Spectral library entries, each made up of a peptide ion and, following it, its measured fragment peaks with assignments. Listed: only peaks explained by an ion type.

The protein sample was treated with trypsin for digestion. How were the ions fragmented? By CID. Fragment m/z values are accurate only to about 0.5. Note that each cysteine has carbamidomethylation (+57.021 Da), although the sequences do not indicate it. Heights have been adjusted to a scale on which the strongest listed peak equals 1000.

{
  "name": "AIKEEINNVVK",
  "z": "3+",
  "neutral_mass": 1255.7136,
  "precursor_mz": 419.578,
  "data": {"157.1": [171, "a2 or b3^2+"], "185.1": [112, "b2"], "287.2": [81, "y5^2+"], "413.7": [288, "precursor-18^3+"], "459.1": [105, "y4"], "506.2": [133, "b9^2+"], "536.6": [1000, "y9^2+"], "555.9": [137, "b10^2+"], "571.2": [236, "b5"], "593.6": [172, "y10^2+"]}
}
Conf.: 0.99